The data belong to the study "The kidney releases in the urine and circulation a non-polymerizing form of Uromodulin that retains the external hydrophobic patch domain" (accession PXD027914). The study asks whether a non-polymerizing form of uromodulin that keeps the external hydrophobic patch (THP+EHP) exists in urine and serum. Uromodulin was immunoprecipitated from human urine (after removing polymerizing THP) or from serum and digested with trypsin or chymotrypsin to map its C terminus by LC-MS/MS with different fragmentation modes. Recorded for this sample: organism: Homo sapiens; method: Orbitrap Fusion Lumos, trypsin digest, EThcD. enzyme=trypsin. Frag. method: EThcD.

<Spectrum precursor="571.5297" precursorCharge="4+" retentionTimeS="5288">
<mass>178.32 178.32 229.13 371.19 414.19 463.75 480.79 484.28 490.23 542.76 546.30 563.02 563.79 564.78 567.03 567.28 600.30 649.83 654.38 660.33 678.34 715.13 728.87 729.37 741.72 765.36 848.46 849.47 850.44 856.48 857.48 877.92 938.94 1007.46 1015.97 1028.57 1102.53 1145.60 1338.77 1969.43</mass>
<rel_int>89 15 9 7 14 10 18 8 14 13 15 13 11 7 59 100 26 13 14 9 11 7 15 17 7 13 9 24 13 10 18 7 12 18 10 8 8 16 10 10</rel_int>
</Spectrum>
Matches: {"VHFEDAQTGVASEPWFGHLR": 0.85}
Molecular formula: C104H147N29O30
Error: +1.2 ppm
Measured neutral mass: 2282.090 Da
Residues the ladder does not order: V1-H2, F3-E4, D5-Q7, S12-R20
Ions assigned:
414.19  b7(2+)
542.76  b10(2+)
564.78  y9(2+)
567.03  precursor-H2O(4+)
567.28  precursor-NH3(4+)
600.30  y10(2+)
649.83  y11(2+)
678.34  y12(2+)
728.87  y13(2+)
729.37  y13(2+) 13C
877.92  z16(2+)
1015.97  z18(2+)